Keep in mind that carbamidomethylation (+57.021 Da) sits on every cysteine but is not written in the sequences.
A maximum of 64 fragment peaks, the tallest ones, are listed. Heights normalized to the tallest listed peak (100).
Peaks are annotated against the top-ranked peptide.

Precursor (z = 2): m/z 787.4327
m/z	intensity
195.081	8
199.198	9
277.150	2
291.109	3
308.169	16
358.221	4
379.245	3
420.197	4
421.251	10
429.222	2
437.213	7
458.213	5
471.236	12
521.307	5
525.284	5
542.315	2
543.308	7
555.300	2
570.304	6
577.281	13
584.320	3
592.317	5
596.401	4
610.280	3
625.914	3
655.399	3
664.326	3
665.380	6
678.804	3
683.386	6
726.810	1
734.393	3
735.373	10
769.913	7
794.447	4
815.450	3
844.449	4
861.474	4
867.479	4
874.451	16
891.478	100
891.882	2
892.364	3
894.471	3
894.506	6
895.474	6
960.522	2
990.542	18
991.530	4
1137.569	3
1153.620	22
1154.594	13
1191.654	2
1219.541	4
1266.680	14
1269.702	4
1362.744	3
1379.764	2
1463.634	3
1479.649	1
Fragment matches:
mz,ion
891.478,y8+
1153.620,y10+
990.542,y9+
874.451,y8-NH3+
308.169,b3+
1266.680,y11+
577.281,y5-NH3+
421.251,b4+
665.380,b6-H2O+
683.386,b6+
420.197,int PGQH
584.320,b5+
664.326,y6-NH3+
1362.744,y12-NH3+
1379.764,y12+
Hits:
- GHLLYVPLSPGQHR, probability 90%
Calculated mass: 1572.8525 Da | Mass error: -1.0 ppm | Matched intensity: 55% | Backbone bonds with an ion: 5 of 13 | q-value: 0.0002 | Source protein: Phosphoribosylformylglycinamidine synthase (Pfas, Q5SUR0) | Position in protein: 848-861 | Protein's organism: Mus musculus | Observed mass: 1572.851 Da | Order taken from the database: G1-H2, P7-R14

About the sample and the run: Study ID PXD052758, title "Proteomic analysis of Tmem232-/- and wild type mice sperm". Sample origin: Mus musculus. Conditions of this sample: material: sperm from caudal epididymis; time: 8 weeks old; multiplexed genotypes: Tmem232 knockout and wild type. Enzymatic digestion was performed using trypsin. Recorded on timsTOF Pro. Fragments with a clear isotope pattern were recalculated as singly charged ions.